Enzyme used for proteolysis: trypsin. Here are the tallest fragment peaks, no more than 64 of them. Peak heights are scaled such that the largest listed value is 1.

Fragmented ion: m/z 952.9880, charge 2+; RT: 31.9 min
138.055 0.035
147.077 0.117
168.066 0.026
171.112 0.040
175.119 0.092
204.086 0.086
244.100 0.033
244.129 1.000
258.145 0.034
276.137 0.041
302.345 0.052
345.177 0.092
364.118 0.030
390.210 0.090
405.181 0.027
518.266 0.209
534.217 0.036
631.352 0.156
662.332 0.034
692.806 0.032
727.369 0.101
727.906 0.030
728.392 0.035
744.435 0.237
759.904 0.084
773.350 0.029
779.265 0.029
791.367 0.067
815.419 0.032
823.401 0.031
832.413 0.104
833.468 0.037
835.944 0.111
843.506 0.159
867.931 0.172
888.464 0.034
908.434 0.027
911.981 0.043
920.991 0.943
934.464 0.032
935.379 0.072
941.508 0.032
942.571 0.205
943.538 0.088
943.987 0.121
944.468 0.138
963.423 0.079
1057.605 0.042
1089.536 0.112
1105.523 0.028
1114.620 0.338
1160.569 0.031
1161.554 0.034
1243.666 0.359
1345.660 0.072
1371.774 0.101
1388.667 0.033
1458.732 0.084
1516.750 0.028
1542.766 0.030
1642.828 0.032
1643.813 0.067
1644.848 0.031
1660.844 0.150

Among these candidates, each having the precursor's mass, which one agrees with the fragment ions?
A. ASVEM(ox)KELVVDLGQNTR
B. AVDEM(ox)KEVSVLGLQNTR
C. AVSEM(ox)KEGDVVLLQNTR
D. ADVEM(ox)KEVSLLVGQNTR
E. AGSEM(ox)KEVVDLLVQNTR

Chosen: C (AVSEM(ox)KEGDVVLLQNTR). Matched b and y ions stand at 11 for A, 7 for B, 20 for C, 4 for D and 6 for E.

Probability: 99%
Peak annotations: 171.112 (b2) | 175.119 (y1) | 258.145 (b3) | 276.137 (int(M(ox)K)) | 364.118 (int(SEM(ox))) | 390.210 (y3) | 405.181 (int(EM(ox)K)) | 518.266 (y4) | 534.217 (b5) | 631.352 (y5) | 727.906 (y13-CH4SO++) | 744.435 (y6) | 759.904 (y13++) | 773.350 (b7-H2O) | 791.367 (b7) | 815.419 (b15++) | 835.944 (y15-CH4SO++) | 843.506 (y7) | 867.931 (y15++) | 920.991 (p-CH4SO++) | 942.571 (y8) | 943.987 (p-H2O++) | 944.468 (p-NH3++) | 963.423 (b9) | 1057.605 (y9) | 1114.620 (y10) | 1161.554 (b11) | 1243.666 (y11) | 1371.774 (y12)